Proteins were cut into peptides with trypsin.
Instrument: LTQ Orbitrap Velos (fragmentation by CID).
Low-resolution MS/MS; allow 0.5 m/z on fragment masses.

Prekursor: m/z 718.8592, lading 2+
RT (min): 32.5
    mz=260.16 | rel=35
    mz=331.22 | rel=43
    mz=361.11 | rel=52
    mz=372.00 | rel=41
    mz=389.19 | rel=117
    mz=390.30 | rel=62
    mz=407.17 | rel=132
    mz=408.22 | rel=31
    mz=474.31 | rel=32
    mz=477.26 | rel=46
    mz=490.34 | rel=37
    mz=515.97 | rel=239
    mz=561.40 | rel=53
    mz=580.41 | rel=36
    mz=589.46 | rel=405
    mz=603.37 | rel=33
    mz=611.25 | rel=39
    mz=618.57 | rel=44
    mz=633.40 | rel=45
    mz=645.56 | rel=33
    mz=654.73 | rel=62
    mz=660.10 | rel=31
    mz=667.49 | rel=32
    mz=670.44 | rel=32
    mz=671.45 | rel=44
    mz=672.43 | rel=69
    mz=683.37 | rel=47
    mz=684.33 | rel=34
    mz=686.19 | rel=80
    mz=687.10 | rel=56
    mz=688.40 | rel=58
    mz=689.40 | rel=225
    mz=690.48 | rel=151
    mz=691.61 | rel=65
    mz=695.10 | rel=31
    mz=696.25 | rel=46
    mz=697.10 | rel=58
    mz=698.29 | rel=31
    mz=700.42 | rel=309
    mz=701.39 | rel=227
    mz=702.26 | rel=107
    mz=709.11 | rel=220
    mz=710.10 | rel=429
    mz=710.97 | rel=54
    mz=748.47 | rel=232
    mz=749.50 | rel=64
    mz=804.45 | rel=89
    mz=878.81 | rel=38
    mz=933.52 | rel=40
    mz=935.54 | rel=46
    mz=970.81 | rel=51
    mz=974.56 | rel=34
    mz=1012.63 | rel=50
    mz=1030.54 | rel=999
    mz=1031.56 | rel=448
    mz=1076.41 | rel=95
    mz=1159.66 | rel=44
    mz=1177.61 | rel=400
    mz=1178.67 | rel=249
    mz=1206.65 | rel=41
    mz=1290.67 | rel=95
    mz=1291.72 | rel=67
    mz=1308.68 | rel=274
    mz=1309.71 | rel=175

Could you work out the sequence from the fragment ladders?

A precursor at m/z 718.8592 with charge 2+ means a neutral mass of 1435.704 Da.

y ions read from the C-terminal end; the starting point is water plus a proton (19.018):
y 490.34: +471.32 = residues not identified by this step
y 561.40: +71.06 = A
y 689.40: +128.00 = K/Q
y 804.45: +115.05 = D
y 933.52: +129.07 = E
y 1030.54: +97.02 = P
y 1177.61: +147.07 = F
y 1308.68: +131.07 = M
Interval from the last y ion to the full peptide (MH+): 128.03 = K/Q

b series (read from the N-terminus; start 1.007, a proton):
b 407.17: +406.16 = residues not identified by this step
b 633.40: +226.23 = tentatively E + P, or L/I + L/I, order unknown
b 748.47: +115.07 = D
b 1076.41: +327.94 = residues not identified by this step
b 1290.67: +214.26 = tentatively D + V, or L/I + T, order unknown
(MH+ - H2O) less the final b ion: 128.03 = K/Q

Given the precursor mass, the b ion at 1076.41 and the y ion at 490.34 break bonds that are 129.03 apart: E

That gives (K/Q)MFPED(K/Q)AE(214.26 Da)(K/Q); these steps do not settle the rest.

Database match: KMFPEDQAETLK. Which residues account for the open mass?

TL weighs 214.132, for the gap of 214.26.
The peptide's calculated mass is 1435.702 Da.

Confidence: high, 99%
Marked peaks: 490.34: y4 | 561.40: y5 | 689.40: y6 | 804.45: y7 | 933.52: y8 | 1030.54: y9 | 515.97: y9^2 | 1177.61: y10 | 1308.68: y11 | 407.17: b3 | 633.40: b5 | 748.47: b6 | 1076.41: b9 | 1290.67: b11 | 671.45: y6-18 | 672.43: y6-17 | 1012.63: y9-18 | 389.19: b3-18 | 589.46: y10^2 or b10^2 | 710.10: parent-18^2 | 408.22: b3+i | 749.50: b6+i | 1031.56: y9+i | 1178.67: y10+i | 1291.72: b11+i | 1309.71: y11+i